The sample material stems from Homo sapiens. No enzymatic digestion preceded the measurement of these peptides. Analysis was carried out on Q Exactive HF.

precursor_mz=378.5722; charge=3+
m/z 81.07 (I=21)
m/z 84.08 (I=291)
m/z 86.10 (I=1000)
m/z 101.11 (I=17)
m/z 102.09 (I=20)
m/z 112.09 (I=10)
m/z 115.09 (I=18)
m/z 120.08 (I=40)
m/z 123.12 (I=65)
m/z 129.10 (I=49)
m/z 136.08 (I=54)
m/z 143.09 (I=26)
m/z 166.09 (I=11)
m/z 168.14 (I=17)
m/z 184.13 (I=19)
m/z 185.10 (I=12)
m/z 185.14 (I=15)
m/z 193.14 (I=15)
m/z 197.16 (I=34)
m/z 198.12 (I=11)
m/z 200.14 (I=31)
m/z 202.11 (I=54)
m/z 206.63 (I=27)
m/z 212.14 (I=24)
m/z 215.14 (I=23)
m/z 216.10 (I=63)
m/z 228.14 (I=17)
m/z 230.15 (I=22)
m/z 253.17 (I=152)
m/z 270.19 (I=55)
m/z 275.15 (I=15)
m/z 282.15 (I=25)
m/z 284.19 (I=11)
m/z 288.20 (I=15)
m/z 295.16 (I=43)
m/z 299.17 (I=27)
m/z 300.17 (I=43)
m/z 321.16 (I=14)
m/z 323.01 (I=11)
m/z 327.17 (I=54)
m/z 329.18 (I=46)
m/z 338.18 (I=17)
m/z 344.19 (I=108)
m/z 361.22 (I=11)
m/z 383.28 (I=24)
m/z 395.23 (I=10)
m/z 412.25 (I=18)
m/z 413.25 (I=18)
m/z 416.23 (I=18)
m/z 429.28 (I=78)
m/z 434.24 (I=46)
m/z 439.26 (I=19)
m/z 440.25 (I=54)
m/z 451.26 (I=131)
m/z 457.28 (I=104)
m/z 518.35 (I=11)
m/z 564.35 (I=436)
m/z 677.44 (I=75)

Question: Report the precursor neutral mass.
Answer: By the relation M = (m/z − 1.00728) × 3, M is 1132.695 Da.

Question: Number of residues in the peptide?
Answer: 9 residues in total.

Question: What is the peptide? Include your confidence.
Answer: KTNILLRYL
Conf.: 99%
Alternatives: -

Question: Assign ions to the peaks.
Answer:
ion	m/z
y2	295.16
y3	451.26
y4	564.35
y5	677.44
b2	230.15
b3	344.19
b4	457.28
y3-NH3	434.24
b2-H2O	212.14
b3-NH3	327.17
b4-H2O	439.26
b4-NH3	440.25
a1	101.11
a4	429.28
NI-CO internal	200.14
TN internal	216.10
NI internal	228.14
LR internal	270.19
TNI internal	329.18
LLR internal	383.28
imm. K-NH3	84.08
imm. L/I	86.10
imm. R-NH3	112.09
imm. Y	136.08

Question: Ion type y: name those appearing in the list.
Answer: y2, y3, y4 and y5.